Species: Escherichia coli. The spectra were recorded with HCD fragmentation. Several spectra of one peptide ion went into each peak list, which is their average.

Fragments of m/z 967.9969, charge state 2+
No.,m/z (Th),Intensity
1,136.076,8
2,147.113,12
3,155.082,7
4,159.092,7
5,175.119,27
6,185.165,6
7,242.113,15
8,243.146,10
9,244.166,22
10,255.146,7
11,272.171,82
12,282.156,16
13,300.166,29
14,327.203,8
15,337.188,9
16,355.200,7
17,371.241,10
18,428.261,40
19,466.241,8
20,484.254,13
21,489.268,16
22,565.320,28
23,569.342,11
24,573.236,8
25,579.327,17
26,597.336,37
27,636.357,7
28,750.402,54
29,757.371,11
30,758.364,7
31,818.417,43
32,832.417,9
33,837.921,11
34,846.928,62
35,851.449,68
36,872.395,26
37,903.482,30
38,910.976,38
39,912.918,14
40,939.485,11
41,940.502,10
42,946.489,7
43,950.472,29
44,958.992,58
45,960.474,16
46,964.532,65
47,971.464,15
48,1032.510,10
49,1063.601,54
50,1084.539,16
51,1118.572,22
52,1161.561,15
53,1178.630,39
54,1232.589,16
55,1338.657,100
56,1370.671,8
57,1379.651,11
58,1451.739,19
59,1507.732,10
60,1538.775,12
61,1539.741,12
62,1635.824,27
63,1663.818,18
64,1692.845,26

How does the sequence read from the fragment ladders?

Precursor neutral mass is 1933.979 Da (m/z 967.9969, charge state 2+).

y ladder (C-terminus first), start = water + proton (19.018):
y1 175.119: +156.101 = R
y2 272.171: +97.052 = P
y3 371.241: +99.070 = V
y4 428.261: +57.020 = G
y5 565.320: +137.059 = H
y6 636.357: +71.037 = A
y ion 750.402: +114.045 = possibly N, or G + G
y ion 851.449: +101.047 = T
y ion 964.532: +113.083 = L/I
y ion 1063.601: +99.069 = V
y ion 1178.630: +115.029 = D
y ion 1338.657: +160.027 = a gap that fits C + G (order open)
y ion 1451.739: +113.082 = L/I
y ion 1538.775: +87.036 = S
y ion 1635.824: +97.049 = P
y ion 1692.845: +57.021 = G
Step from the last y ion to MH+: 242.14 = a gap that fits E + L/I, or K + N (order open)

In the b series, reading runs from the N-terminus and begins at a proton (1.007):
b ion 243.146: +242.139 = a gap that fits E + L/I, or K + N (order open)
b ion 300.166: +57.020 = G
b ion 484.254: +184.088 = a gap that fits P + S (order open)
b ion 597.336: +113.082 = L/I
b ion 757.371: +160.035 = a gap that fits C + G (order open)
b ion 872.395: +115.024 = D
b ion 971.464: +99.069 = V
b ion 1084.539: +113.075 = L/I
b ion 1370.671: +286.132 = residues not identified by this step
b ion 1507.732: +137.061 = H
b ion 1663.818: +156.086 = a gap that fits R, or G + V (order open)
From the final b ion to the full peptide (MH+, water subtracted): 253.16 = a gap that fits P + R (order open)

Sequence with mass gaps: {242.139}GPSL{160.035}DVLT{114.045}AHGVPR. Read L as L or I.

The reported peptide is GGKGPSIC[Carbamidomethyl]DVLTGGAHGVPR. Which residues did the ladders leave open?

- GGK: calculated 242.138, observed 242.139
- C[Carbamidomethyl]: calculated 160.031, observed 160.035
- GG: calculated 114.043, observed 114.045
The whole peptide comes to 1933.979 Da, against 1933.979 measured.

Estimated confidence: 99%
Peak labels:
155.082	int. GP
175.119	y1+
242.113	int. GPS
243.146	b3+
255.146	y2-NH3+
272.171	y2+
282.156	b4-H2O+
300.166	b4+
355.200	int. GPSI
371.241	y3+
428.261	y4+
466.241	b6-H2O+
484.254	b6+
565.320	y5+
569.342	a7+
573.236	int. PSIC[Carbamidomethyl]D
579.327	b7-H2O+
597.336	b7+
636.357	y6+
750.402	y8+
757.371	b8+
758.364	b8+ isotope
818.417	y16++
832.417	b18++
837.921	y17-H2O++
846.928	y17++
851.449	y9+
872.395	b9+
910.976	y18++
939.485	y19++
958.992	p-H2O++
964.532	y10+
971.464	b10+
1063.601	y11+
1084.539	b11+
1178.630	y12+
1338.657	y13+
1370.671	b15+
1451.739	y14+
1507.732	b16+
1538.775	y15+
1635.824	y16+
1663.818	b18+
1692.845	y17+